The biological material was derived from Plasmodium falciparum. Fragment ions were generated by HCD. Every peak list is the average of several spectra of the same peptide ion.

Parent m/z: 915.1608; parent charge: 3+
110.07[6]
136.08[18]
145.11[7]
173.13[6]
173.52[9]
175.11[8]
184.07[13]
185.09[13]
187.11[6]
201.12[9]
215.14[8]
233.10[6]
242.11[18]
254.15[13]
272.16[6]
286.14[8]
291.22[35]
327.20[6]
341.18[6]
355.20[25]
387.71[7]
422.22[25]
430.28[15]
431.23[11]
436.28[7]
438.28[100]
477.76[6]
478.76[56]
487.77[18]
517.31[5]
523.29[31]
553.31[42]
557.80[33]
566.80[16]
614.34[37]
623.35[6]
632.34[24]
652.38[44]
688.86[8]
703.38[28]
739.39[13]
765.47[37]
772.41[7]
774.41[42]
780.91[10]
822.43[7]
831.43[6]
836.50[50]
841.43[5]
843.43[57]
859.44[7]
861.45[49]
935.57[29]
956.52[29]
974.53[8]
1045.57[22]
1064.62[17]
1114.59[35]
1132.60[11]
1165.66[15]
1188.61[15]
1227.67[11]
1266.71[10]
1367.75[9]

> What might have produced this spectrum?
[iTRAQ4plex]-TAISDAASIASLMTTTEVAIVDFK[iTRAQ4plex]
Probability correct: 99%
Alternatives: none

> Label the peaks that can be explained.
| m/z | ion |
|---|---|
| 438.28 | y2 |
| 843.43 | b8-H2O |
| 836.50 | y6 |
| 861.45 | b8 |
| 652.38 | y4 |
| 553.31 | y3 |
| 774.41 | b7 |
| 765.47 | y5 |
| 291.22 | y1 |
| 1114.59 | b11-H2O |
| 956.52 | b9-H2O |
| 935.57 | y7 |
| 703.38 | b6 |
| 632.34 | b5 |
| 1045.57 | b10 |
| 1064.62 | y8 |
| 1165.66 | y9 |
| 430.28 | b3 |
| 254.15 | internal AIS-H2O |
| 1227.67 | b12-H2O |
| 1132.60 | b11 |
| 1266.71 | y10 |
| 201.12 | internal IS |
| 1367.75 | y11 |
| 974.53 | b9 |
| 145.11 | tag ion |
| 233.10 | internal MT |
| 173.13 | internal IS-CO |
| 272.16 | internal AIS |
| 517.31 | b4 |

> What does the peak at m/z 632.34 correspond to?
m/z 632.34: b5, the first 5 residues (TAISD), charge 1+.

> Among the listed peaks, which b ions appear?
b3, b4, b5, b6, b7, b8, b9, b10 and b11.

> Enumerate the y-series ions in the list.
y1, y2, y3, y4, y5, y6, y7, y8, y9, y10 and y11.